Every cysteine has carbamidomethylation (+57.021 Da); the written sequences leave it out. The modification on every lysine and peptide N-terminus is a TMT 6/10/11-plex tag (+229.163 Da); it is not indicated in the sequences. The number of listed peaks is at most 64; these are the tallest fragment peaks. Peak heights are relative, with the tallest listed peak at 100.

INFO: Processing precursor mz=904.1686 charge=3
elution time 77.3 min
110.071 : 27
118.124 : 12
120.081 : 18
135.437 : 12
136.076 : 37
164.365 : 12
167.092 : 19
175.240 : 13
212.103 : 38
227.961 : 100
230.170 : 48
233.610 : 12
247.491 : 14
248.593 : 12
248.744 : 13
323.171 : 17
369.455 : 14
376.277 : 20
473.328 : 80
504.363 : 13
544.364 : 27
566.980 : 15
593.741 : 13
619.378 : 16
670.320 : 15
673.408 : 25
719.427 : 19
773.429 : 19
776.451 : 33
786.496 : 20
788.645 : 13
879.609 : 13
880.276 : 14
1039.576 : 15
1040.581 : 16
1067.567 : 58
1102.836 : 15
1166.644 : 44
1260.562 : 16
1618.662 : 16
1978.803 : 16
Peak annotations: y1 (376.28); y2 (473.33); y3 (544.36); y4 (673.41); y5 (786.50); b4 (719.43); b5 (776.45); b7 (1067.57); b8 (1166.64); a7 (1039.58); internal PPGA (323.17); imm F (120.08); imm Y (136.08); whole tag (230.17); a7 isotope (1040.58)
Peptide call: LFTQGYQVPPGATYTAIEAPK
Probability: 90%
Could also be: none
PTMs: only the fixed ones | Molecular formula: C121[13C]8H198N26[15N]2O35 | Monoisotopic mass: 2709.4783 Da | Precursor error: +2.1 ppm | Share of listed intensity explained: 49% | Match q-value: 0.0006 | Protein: Complex I-49kD (ND-49, Q9V4E0) | Residues: 389-409 | Taxon: Drosophila melanogaster

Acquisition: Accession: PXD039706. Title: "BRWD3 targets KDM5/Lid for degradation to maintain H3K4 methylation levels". Sample from Drosophila melanogaster. Sample conditions: material: embryos; time: 18-24 h after egg laying; extract: anti-HA immunoprecipitation; mixed conditions: BRWD3-HA IP and Oregon-R control IP, 3 replicates each. Proteins were proteolysed with trypsin. These are HCD spectra acquired on Orbitrap Fusion.